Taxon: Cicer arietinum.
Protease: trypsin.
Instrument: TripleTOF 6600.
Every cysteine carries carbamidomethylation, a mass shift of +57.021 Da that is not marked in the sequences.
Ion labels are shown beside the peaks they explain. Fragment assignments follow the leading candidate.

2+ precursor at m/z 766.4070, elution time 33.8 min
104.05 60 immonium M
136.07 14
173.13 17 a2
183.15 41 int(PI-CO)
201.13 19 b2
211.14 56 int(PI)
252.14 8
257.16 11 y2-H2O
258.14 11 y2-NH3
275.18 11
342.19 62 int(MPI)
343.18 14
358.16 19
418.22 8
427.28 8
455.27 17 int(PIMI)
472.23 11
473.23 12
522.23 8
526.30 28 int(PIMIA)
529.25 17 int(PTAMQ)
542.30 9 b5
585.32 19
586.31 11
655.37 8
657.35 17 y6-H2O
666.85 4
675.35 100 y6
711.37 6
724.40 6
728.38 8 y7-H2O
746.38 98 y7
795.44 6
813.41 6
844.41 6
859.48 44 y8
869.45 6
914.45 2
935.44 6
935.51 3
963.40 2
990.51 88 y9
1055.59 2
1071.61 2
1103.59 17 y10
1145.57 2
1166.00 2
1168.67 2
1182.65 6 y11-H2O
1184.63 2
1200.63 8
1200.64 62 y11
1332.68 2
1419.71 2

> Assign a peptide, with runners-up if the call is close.
ISMPIMIAPTAMQK, almost certain, 99%

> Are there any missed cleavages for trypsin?
It has none.